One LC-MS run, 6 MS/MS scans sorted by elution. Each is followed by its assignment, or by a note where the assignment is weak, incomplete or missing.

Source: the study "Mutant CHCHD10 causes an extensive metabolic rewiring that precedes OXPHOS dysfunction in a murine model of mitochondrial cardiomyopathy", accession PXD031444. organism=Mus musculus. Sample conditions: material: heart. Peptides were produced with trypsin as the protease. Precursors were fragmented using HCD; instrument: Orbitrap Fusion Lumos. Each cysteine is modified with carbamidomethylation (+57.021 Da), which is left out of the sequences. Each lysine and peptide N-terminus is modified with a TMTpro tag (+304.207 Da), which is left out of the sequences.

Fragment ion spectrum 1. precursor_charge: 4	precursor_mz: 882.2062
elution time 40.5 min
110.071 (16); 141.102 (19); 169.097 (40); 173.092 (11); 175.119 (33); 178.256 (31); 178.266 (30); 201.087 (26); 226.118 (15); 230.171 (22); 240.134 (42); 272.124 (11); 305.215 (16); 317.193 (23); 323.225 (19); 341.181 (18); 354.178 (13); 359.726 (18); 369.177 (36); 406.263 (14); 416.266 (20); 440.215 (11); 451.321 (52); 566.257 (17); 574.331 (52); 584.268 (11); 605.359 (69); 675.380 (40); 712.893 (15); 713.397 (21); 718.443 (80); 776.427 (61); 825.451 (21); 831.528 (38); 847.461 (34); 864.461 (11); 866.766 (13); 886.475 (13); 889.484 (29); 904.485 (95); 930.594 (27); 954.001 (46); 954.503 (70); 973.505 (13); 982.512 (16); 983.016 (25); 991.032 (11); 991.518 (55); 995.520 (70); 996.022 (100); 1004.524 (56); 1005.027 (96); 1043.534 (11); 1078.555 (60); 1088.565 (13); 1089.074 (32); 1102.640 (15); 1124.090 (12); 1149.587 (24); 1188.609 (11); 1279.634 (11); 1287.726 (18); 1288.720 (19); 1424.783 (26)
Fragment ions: 175.119 [y1], 317.193 [y3], 416.266 [y4], 574.331 [y6], 675.380 [y7], 776.427 [y8], 847.461 [y9], 904.485 [y10], 991.518 [y11], 1078.555 [y12], 1149.587 [y13], 406.263 [b1], 605.359 [b3], 718.443 [b4], 831.528 [b5], 930.594 [b6], 1287.726 [b9], 1424.783 [b10], 712.893 [b10²⁺], 825.451 [b12²⁺], 889.484 [b13²⁺], 954.001 [b14²⁺], 1004.524 [b15²⁺], 1088.565 [b17²⁺], 1124.090 [b18²⁺], 1188.609 [b19²⁺], 886.475 [y10-H2O], 973.505 [y11-H2O], 995.520 [b15-H2O²⁺], 141.102 [int(PA-CO)], 169.097 [int(PA)], 173.092 [int(AT)], 201.087 [int(AE)], 226.118 [int(PQ)], 240.134 [int(PAA)], 272.124 [int(AAE)], 341.181 [int(TPAA)], 354.178 [int(PQQ)], 369.177 [int(PAAE)], 440.215 [int(PAAEA)], 584.268 [int(PQQET)], 110.071 [immonium H], 305.215 [whole tag], 713.397 [b10²⁺+i], 954.503 [b14²⁺+i], 996.022 [b15-H2O²⁺+i], 1005.027 [b15²⁺+i], 1089.074 [b17²⁺+i], 1288.720 [b9+i]
What it could be:
1) TAQIIVNNEHPQQETPAAEASSGATTGTVAAR at M+1, 99%
Modified residues: only the fixed ones
Elemental formula: C141[13C]7H243N43[15N]2O54
Share of listed intensity explained: 85%
Backbone bonds with an ion: 24 of 31
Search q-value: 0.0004
Species: Mus musculus

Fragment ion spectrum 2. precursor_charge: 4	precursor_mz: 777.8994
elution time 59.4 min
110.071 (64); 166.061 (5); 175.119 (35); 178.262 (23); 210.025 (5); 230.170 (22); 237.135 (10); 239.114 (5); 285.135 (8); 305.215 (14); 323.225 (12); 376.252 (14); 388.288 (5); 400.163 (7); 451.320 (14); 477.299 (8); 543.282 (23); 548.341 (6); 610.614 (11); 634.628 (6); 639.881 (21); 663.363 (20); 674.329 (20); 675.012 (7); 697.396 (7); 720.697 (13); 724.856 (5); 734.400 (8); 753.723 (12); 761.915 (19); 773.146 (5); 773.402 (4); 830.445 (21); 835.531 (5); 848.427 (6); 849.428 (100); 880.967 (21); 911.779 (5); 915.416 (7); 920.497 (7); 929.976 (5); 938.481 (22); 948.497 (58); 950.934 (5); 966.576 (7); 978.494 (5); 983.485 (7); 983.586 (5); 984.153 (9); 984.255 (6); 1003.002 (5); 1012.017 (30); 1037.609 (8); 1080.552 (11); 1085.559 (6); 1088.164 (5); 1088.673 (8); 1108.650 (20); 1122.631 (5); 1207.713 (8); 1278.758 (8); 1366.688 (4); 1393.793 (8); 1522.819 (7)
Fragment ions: 175.119 [y1], 835.531 [y4], 966.576 [y5], 1037.609 [y6], 1108.650 [y7], 1207.713 [y8], 1278.758 [y9], 639.881 [y9²⁺], 697.396 [y10²⁺], 1522.819 [y11], 761.915 [y11²⁺], 830.445 [y12²⁺], 880.967 [y13²⁺], 938.481 [y14²⁺], 1012.017 [y15²⁺], 675.012 [y15³⁺], 1080.552 [y16²⁺], 720.697 [y16³⁺], 753.723 [y17³⁺], 376.252 [b1], 477.299 [b2], 663.363 [b4], 734.400 [b5], 849.428 [b6], 948.497 [b7], 1085.559 [b8], 543.282 [b8²⁺], 674.329 [b10²⁺], 724.856 [b11²⁺], 915.416 [b14²⁺], 610.614 [b14³⁺], 950.934 [b15²⁺], 978.494 [b22³⁺], 929.976 [y14-NH3²⁺], 1003.002 [y15-H2O²⁺], 920.497 [a7], 773.146 [p-H2O⁴⁺], 237.135 [int(VH)], 239.114 [int(TH)], 285.135 [int(HF)], 400.163 [int(HFD)], 110.071 [immonium H], 305.215 [whole tag], 773.402 [p-H2O⁴⁺+i]
What it could be:
1) ATGEADVHFDTHEDAVAAMLKDR at M+1, 99%
Modified residues: only the fixed ones
Elemental formula: C121[13C]14H213N33[15N]4O44S
Share of listed intensity explained: 81%
Backbone bonds with an ion: 19 of 22
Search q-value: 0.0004
Species: Mus musculus

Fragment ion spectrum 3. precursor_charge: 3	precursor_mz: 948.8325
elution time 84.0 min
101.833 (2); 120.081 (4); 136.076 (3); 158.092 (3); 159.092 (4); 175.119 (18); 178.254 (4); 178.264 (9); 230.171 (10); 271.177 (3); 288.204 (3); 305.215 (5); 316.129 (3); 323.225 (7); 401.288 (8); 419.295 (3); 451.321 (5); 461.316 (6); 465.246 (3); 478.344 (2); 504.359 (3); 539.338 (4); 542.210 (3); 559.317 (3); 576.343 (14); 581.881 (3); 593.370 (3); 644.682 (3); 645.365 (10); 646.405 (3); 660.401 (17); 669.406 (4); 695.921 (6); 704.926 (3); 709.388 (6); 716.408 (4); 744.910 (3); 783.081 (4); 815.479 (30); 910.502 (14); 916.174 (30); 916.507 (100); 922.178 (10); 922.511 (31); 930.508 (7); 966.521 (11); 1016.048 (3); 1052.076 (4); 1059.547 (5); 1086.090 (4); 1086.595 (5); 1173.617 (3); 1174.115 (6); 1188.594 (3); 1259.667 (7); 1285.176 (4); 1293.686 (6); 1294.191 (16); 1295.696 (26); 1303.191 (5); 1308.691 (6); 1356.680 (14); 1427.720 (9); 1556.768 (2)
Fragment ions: 175.119 [y1], 288.204 [y2], 401.288 [y3], 716.408 [y5], 815.479 [y6], 930.508 [y7], 1059.547 [y8], 1188.594 [y9], 1356.680 [y11], 1427.720 [y12], 1556.768 [y13], 461.316 [b1], 576.343 [b2], 709.388 [b6²⁺], 744.910 [b7²⁺], 158.092 [y1-NH3], 271.177 [y2-NH3], 1086.090 [y16-H3PO4²⁺], 559.317 [b2-NH3], 645.365 [b3-H3PO4], 539.338 [b4-H3PO4²⁺], 660.401 [b6-H3PO4²⁺], 695.921 [b7-H3PO4²⁺], 966.521 [b12-H3PO4²⁺], 1016.048 [b13-H3PO4²⁺], 1173.617 [b15-H3PO4²⁺], 916.174 [p-H3PO4³⁺], 316.129 [int(WE)], 542.210 [int(PAEED)], 159.092 [immonium W], 305.215 [whole tag], 1086.595 [y16-H3PO4²⁺+i], 1174.115 [b15-H3PO4²⁺+i]
What it could be:
1) RDS(ph)KLEAPAEEDVWEILR, 99%
Modified residues: phosphorylation on S3
Elemental formula: C110[13C]14H201N28[15N]4O41P
Share of listed intensity explained: 45%
Backbone bonds with an ion: 13 of 17
Species: Mus musculus

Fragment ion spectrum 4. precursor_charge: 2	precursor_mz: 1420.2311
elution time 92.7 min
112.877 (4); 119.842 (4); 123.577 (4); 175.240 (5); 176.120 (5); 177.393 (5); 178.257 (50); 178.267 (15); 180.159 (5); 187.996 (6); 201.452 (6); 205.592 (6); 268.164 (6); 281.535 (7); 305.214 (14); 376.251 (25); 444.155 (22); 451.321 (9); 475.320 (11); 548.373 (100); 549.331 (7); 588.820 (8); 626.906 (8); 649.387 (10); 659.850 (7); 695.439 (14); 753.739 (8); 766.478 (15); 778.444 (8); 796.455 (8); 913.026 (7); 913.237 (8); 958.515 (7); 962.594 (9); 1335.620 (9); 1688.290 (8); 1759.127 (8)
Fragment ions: 451.321 [y1], 548.373 [y2], 695.439 [y3], 766.478 [y4], 962.594 [y6], 376.251 [b1], 475.320 [b2], 649.387 [b4], 796.455 [b5], 778.444 [b5-H2O], 268.164 [int(PVA)], 444.155 [int(PCAD)], 305.214 [whole tag]
What it could be:
1) AVSSFFSGSCVPCADPVAFPK at M+1, 90%
Modified residues: only the fixed ones
Elemental formula: C116[13C]14H198N26[15N]4O36S2
Share of listed intensity explained: 55%
Backbone bonds with an ion: 9 of 20
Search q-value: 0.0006

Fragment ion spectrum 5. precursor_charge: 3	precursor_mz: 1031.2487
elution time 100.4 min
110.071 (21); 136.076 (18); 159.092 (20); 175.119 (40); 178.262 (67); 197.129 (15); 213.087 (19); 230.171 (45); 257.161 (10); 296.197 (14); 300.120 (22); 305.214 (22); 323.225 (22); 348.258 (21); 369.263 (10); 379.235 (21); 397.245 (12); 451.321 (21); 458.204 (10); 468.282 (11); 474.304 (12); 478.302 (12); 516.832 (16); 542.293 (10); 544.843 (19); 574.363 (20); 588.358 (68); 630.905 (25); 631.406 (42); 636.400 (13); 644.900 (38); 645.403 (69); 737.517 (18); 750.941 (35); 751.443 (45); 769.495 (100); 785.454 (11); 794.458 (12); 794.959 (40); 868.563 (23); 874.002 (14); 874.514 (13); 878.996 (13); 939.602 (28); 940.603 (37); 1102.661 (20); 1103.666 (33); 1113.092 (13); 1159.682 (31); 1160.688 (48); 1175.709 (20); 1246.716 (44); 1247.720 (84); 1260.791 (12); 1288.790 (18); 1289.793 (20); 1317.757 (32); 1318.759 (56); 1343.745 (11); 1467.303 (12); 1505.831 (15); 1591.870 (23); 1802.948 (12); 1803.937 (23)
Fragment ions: 175.119 [y1], 474.304 [y4], 769.495 [y7], 868.563 [y8], 939.602 [y9], 1102.661 [y10], 1159.682 [y11], 1246.716 [y12], 1317.757 [y13], 1802.948 [y17], 737.517 [b1], 369.263 [b1²⁺], 544.843 [b4²⁺], 1175.709 [b5], 588.358 [b5²⁺], 1288.790 [b6], 644.900 [b6²⁺], 750.941 [b8²⁺], 794.458 [b9²⁺], 257.161 [y2-NH3], 785.454 [b9-H2O²⁺], 1260.791 [a6], 296.197 [int(VPV)], 300.120 [int(PDS)], 397.245 [int(PVVT)], 136.076 [immonium Y], 159.092 [immonium W], 305.214 [whole tag], 645.403 [b6²⁺+i], 751.443 [b8²⁺+i], 794.959 [b9²⁺+i], 940.603 [y9+i], 1103.666 [y10+i], 1160.688 [y11+i], 1247.720 [y12+i], 1289.793 [b6+i], 1318.759 [y13+i], 1803.937 [y17+i]
What it could be:
1) KFFGSLPDSWASGYAVPVVTVVR at M+1, 99%
Modified residues: only the fixed ones
Elemental formula: C134[13C]14H226N30[15N]4O37
Share of listed intensity explained: 69%
Backbone bonds with an ion: 15 of 22
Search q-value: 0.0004
Species: Mus musculus

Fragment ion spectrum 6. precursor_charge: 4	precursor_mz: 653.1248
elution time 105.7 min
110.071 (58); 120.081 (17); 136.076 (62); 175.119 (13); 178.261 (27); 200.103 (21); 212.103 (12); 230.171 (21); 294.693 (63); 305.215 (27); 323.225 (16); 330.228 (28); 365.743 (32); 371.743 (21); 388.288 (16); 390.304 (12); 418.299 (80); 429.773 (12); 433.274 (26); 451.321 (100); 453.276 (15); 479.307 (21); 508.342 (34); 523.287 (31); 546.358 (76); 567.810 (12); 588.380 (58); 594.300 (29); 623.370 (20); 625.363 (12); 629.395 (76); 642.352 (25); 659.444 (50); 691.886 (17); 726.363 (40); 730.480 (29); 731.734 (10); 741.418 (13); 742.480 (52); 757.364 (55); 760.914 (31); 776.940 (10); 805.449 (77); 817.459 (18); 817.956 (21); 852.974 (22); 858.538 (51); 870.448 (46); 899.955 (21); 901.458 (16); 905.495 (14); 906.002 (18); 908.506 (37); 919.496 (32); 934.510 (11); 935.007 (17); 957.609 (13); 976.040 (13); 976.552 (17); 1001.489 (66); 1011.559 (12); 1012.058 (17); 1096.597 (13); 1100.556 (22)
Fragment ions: 451.321 [y1], 588.380 [y2], 294.693 [y2²⁺], 760.914 [y12²⁺], 817.459 [y13²⁺], 852.974 [y14²⁺], 934.510 [y15²⁺], 1096.597 [y18²⁺], 418.299 [b1], 629.395 [b3], 742.480 [b4], 390.304 [a1], 110.071 [immonium H], 136.076 [immonium Y], 305.215 [whole tag], 817.956 [y13²⁺+i], 935.007 [y15²⁺+i]
What it could be:
1) IPNIYAIGDVVAGPMLAHK plus a sodium ion in place of a proton (+21.982 Da), site not determined, 40%